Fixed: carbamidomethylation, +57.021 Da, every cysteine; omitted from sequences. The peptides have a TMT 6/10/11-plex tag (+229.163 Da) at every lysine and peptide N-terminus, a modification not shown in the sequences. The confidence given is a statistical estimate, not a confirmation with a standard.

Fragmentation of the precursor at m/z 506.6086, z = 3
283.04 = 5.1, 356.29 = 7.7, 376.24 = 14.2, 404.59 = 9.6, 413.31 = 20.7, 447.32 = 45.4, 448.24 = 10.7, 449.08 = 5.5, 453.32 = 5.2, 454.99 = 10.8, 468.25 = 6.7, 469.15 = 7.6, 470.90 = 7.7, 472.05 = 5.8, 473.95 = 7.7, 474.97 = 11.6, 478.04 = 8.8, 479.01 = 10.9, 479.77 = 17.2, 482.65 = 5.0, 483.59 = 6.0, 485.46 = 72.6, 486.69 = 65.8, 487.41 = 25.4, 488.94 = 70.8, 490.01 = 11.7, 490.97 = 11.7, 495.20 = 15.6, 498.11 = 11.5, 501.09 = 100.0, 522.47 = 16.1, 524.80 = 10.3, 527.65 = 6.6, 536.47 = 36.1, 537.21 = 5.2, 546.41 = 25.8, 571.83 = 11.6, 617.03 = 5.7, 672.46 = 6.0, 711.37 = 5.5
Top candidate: THNENM[+15.9949]VAK, 0.99
Mods: oxidation on M6; Molecular formula: C58[13C]8H110N16[15N]2O20S; Theoretical neutral mass: 1516.8074 Da; Precursor mass error: -2.2 ppm; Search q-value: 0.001; Precursor neutral mass: 1516.804 Da
Ions assigned: 356.29 b4^2, 376.24 y1, 413.31 b5^2, 447.32 y2, 448.24 y2 iso1, 468.25 b2, 536.47 b7^2, 546.41 y3, 571.83 b8^2, 711.37 b4

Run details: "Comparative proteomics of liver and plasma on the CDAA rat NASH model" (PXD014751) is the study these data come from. The material is from Rattus norvegicus. Experimental condition: strain: Han Wistar (RjHan:WI); time: 12 weeks on diet; diet: CDAA and CSAA animals mixed in one TMT plex. The peptides come from proteins digested with trypsin. Instrument: Orbitrap Fusion Lumos; fragmentation: CID. The fragment scans are low resolution (about ±0.5 m/z).